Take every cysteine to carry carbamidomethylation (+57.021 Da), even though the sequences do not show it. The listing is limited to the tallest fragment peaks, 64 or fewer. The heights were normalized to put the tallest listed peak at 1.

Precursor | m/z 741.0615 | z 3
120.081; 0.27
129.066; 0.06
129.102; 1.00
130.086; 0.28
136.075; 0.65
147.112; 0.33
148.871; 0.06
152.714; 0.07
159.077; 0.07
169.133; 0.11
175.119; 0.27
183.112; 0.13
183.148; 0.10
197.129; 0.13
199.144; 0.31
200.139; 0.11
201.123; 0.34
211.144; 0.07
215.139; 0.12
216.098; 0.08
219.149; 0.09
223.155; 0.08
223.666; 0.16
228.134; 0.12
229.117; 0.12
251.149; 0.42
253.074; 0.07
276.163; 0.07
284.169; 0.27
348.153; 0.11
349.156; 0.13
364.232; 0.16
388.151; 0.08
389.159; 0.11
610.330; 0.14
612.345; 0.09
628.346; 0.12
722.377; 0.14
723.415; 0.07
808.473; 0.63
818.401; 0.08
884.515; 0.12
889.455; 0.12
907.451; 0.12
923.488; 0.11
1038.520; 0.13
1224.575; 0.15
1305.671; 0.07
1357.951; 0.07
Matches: {"KVDKQTALLDADDPVSQLHK": "90%"}
Matched intensity: 36%
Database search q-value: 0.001
Protein match: Recombining binding protein suppressor of hairless (Rbpj, P31266)
Species: Mus musculus
Precursor neutral mass: 2220.163 Da
Residues the ladder does not order: K1-L8, D10-A11, P14-V15, S16-L18
Fragment annotation: 129.102 y1-H2O; 130.086 y1-NH3; 147.112 y1; 211.144 b2-NH3; 284.169 y2; 612.345 y5; 808.473 y7; 884.515 b8; 923.488 y8; 1038.520 y9; 1224.575 y11

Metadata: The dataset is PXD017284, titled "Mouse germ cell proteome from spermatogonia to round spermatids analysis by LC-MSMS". Biological source: Mus musculus. Sample conditions: material: male germ cells; fraction: fraction 2. Proteins were cut into peptides with trypsin. Recorded with HCD fragmentation (instrument: Q Exactive HF).